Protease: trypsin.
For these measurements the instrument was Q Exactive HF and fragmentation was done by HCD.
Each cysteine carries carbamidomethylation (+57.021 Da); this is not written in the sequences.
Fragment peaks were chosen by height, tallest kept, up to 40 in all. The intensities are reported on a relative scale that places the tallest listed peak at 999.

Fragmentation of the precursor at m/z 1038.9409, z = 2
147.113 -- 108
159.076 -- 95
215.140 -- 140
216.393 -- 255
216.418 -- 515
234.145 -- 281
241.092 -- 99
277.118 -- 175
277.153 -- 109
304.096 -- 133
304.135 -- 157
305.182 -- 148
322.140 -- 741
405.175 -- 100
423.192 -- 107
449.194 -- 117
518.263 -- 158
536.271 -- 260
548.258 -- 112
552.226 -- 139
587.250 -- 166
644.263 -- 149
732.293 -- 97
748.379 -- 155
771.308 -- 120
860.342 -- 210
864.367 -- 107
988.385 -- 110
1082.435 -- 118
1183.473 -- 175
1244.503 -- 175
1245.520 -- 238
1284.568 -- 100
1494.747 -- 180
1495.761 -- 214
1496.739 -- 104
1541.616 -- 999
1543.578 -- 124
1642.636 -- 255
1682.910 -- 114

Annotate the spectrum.
449.194 [y3 +CNR], 548.258 [y4 +V], 864.367 [y7 +SND], 1082.435 [y9 +SM], 1183.473 [y10 +T], 1541.616 [y13 +PCT], 771.308 [y13^2+], 1642.636 [y14 +T], 159.076 [b2 +SA], 322.140 [b3 +Y], 536.271 [b5 +IT], 304.135 [b3-18], 518.263 [b5-18], 215.140 [IT internal], 277.153 [YI internal]

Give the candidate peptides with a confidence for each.
- SAYITPCTTSMSNDVCNR	0.99